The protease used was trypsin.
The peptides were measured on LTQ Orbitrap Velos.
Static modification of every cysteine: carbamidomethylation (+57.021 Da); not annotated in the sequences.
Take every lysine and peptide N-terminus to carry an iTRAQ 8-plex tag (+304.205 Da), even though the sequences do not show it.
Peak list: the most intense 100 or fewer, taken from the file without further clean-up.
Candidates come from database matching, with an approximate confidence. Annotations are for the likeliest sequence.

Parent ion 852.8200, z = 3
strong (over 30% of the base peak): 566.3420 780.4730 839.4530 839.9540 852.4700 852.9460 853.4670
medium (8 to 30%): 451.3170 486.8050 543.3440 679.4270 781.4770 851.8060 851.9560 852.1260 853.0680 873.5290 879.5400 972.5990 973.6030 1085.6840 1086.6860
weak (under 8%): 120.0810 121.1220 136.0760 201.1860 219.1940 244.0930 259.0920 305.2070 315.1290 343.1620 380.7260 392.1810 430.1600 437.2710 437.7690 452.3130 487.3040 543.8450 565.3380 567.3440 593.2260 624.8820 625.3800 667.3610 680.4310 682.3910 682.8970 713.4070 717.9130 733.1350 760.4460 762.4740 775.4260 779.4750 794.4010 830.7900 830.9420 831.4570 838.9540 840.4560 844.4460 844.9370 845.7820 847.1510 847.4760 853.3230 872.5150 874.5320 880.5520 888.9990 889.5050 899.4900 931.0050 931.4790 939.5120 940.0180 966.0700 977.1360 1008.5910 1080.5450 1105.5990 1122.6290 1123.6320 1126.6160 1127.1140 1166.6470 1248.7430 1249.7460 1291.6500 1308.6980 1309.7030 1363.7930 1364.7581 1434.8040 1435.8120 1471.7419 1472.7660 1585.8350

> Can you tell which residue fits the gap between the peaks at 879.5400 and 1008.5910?
Taking the difference yields 129.0510, in agreement with glutamate (E), residue mass 129.0426.

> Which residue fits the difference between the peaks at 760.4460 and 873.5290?
The gap comes to 113.0830. The residue that fits is leucine or isoleucine (L/I), residue mass 113.0841.

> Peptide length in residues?
Its length is 17 residues.

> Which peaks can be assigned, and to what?
451.3170: y1 +K | 566.3420: y2 +D | 679.4270: y3 +L | 780.4730: y4 +T | 879.5400: y5 +V | 1008.5910: y6 +E | 1122.6290: y7 +N | 1308.6980: y9 +DA | 1471.7419: y10 +Y | 760.4460: b4 | 873.5290: b5 +I | 972.5990: b6 +V | 1085.6840: b7 +L | 1248.7430: b8 +Y | 1434.8040: b10 +DA | 1105.5990: y7-NH3 | 1291.6500: y9-NH3 | 244.0930: int NE | 315.1290: int ANE | 343.1620: int DNL | 392.1810: int LYD | 136.0760: immonium Y | 121.1220: tag reporter | 567.3440: y2 M+1 | 680.4310: y3 M+1 | 781.4770: y4 M+1 | 874.5320: b5 M+1 | 973.6030: b6 M+1 | 1086.6860: b7 M+1 | 1123.6320: y7 M+1 | 1249.7460: b8 M+1 | 1309.7030: y9 M+1 | 1435.8120: b10 M+1

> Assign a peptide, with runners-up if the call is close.
LDNLIVLYDANEVTLDK (near certain)